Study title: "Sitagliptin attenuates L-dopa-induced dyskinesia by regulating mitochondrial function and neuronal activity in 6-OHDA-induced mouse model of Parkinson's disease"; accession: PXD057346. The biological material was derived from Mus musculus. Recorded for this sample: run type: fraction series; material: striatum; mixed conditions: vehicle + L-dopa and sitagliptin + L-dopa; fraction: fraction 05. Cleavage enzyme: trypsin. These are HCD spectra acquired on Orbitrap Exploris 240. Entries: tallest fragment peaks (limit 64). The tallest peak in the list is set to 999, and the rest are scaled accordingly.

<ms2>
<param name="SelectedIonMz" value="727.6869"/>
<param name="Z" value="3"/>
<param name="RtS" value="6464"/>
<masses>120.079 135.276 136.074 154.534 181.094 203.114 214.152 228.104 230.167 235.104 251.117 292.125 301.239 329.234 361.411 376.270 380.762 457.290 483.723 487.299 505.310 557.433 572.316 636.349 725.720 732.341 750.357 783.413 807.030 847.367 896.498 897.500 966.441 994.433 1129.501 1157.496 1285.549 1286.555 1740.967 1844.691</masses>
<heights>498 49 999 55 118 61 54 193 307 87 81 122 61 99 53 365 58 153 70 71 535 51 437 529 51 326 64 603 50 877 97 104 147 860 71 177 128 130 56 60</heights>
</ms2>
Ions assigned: F immonium (120.079), Y immonium (136.074), cleaved tag (230.167), internal YQ (292.125), a1 (301.239), b1 (329.234), y1 (376.270), b2 (457.290), y2-H2O (487.299), y2 (505.310), b3 (572.316), y3 (636.349), b4 (732.341), y4 (783.413), b5 (847.367), y5 (896.498), y5 iso1 (897.500), a6 (966.441), b6 (994.433), a7 (1129.501), b7 (1157.496), b8 (1285.549), b8 iso1 (1286.555)
Top hit: [TMT6plex]-VQDC[Carbamidomethyl]N[Deamidated]FYQIFMEK[TMT6plex] (99%)
Modifications: a TMT 6/10/11-plex tag on the N-terminus, carbamidomethylation on C4, deamidation on N5 and a TMT 6/10/11-plex tag on K13; Molecular formula: C93[13C]8H151N19[15N]2O28S2; Calculated mass: 2180.0688 Da; Explained intensity: 86%; Neutral mass: 2180.039 Da